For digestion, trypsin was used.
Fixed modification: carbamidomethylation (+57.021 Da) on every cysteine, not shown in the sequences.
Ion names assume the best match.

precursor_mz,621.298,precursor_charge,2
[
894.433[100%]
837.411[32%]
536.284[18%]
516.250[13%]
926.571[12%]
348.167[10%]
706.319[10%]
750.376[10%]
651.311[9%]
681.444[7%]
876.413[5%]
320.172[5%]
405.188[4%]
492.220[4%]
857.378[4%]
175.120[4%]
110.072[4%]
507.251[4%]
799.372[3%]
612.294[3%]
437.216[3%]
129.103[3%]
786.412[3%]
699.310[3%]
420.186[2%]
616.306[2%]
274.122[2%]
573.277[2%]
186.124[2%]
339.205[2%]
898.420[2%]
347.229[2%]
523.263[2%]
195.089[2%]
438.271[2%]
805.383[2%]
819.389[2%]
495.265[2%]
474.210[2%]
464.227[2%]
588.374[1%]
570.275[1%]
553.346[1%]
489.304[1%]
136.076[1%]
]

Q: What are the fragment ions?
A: 175.120 y1 +R | 437.216 y3 +FD | 536.284 y4 +V | 651.311 y5 +D | 750.376 y6 +V | 837.411 y7 +S | 894.433 y8 +G | 516.250 y9²⁺ +H | 348.167 b3 +[Gln->pyro-Glu]-QVH | 405.188 b4 +G | 492.220 b5 +S | 706.319 b7 +VD | 805.383 b8 +V | 420.186 y3-NH3 | 876.413 y8-H2O | 507.251 y9-H2O²⁺ | 474.210 b5-H2O | 573.277 b6-H2O | 320.172 a3 | 464.227 a5 | 612.294 parent-H2O²⁺ | 195.089 HG internal | 110.072 immonium H

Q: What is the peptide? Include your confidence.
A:
  [Gln->pyro-Glu]-QVHGSVDVFDR (confidence 99%)

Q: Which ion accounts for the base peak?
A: m/z 894.433 is identified as y8, representing the last 8 residues (GSVDVFDR), charge 1+.

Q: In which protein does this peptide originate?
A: Corepressor complex CRC230 (BN1205_106750, A0A0F7V117, Toxoplasma gondii), residues 584 to 594.